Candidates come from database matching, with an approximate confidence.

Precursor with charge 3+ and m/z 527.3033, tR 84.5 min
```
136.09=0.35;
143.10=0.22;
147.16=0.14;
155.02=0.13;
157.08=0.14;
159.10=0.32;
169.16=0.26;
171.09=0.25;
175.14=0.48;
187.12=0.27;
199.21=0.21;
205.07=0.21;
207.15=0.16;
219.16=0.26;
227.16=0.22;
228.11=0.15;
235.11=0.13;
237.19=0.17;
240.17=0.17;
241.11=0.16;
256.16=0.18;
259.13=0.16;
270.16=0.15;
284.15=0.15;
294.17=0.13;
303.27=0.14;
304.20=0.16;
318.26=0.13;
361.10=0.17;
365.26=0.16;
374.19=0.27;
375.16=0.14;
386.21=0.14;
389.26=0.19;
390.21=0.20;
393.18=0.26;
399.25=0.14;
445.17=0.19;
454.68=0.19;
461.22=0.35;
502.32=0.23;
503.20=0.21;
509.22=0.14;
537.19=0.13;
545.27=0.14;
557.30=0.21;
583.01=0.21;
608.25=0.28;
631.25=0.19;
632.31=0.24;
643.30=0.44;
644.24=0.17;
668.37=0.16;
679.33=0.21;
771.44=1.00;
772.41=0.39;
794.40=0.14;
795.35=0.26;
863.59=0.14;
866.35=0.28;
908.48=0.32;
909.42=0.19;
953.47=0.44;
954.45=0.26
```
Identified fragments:
147.16,y1 +K
303.27,y2 +R
545.27,y4 +LE
771.44,y6 +PE
908.48,y7 +H
454.68,y7^2
171.09,b2 +IG
318.26,b3 +F
399.25,b4-H2O
143.10,a2
772.41,y6 isotope
909.42,y7 isotope
Ranking:
#1 IGFVGVVHPELERK: firm, 99%
Mods: none | Chemical formula: C73H118N20O19 | Calculated mass: 1578.8882 Da | Precursor mass error: -0.1 ppm | Matched intensity: 23% | Bonds covered: 7 of 13 | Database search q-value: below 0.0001 | Protein match: Phenylalanine--tRNA ligase beta subunit (pheT, Q8XE32) | Position in protein: 659-672 | Species: Escherichia coli | Residues the ladder does not order: I1-G2, V4-V7, P9-E10, L11-E12

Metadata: Sample organism: Escherichia coli. The study compares the proteome of an ancestral methanol-dependent Escherichia coli strain (BW25113 ΔfrmA ΔtpiA expressing mdh, hps and phi) grown on methanol plus pyruvate with that of an evolved synthetic methylotroph grown on methanol alone. Five biological replicate cultures per strain were harvested at mid-exponential phase and analysed by label-free proteomics. Experimental condition: material: cells. The proteins had been digested by trypsin. These spectra were measured on Orbitrap Fusion Lumos. Fragment masses are of low resolution, good to about 0.5 m/z.